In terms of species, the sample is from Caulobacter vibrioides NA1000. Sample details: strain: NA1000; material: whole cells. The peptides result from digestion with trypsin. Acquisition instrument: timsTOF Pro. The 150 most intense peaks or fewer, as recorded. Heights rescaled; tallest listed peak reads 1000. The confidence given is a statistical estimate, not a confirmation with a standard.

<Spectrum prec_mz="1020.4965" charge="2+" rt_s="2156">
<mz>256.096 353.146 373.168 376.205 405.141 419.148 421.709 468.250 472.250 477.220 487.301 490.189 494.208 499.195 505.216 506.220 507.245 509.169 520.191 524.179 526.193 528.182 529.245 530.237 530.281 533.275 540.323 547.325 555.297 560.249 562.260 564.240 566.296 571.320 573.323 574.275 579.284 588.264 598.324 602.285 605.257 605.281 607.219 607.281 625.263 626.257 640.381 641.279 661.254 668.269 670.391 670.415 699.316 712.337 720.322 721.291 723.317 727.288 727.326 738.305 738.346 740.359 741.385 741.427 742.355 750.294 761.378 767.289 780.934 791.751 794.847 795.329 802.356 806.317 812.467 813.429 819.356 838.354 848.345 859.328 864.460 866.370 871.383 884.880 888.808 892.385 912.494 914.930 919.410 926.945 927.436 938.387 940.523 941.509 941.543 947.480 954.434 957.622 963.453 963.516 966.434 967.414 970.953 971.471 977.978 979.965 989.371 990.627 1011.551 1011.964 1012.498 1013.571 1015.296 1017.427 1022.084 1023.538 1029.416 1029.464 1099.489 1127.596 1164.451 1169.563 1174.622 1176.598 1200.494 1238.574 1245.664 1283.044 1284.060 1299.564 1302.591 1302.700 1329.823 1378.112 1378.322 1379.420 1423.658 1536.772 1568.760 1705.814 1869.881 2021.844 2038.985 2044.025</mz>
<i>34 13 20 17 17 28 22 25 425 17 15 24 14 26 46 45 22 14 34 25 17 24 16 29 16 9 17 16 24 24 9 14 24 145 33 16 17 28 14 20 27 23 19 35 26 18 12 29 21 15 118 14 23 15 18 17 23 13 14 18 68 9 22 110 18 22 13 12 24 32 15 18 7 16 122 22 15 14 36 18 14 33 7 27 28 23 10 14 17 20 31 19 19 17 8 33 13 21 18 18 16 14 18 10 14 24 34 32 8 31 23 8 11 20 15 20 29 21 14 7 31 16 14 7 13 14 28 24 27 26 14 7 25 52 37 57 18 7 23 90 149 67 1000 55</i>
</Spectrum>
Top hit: VAYNGTMGAYAEAAVVPAER
Estimated confidence: probable, 90%
Modified residues: none
Calculated mass: 2038.9782 Da
Error: +0.1 ppm
Explained intensity: 25%
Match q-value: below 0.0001
Neutral mass: 2038.978 Da
Order taken from the database: Y3-A11, P17-R20
Assignments:
472.250	y4
571.320	y5
670.391	y6
741.427	y7
812.467	y8
941.509	y9
1869.881	y18
970.953	y19(2+)
1099.489	b11
1299.564	b13
1568.760	b16
926.945	y18-17(2+)
848.345	b9-17
1011.964	parent-17(2+)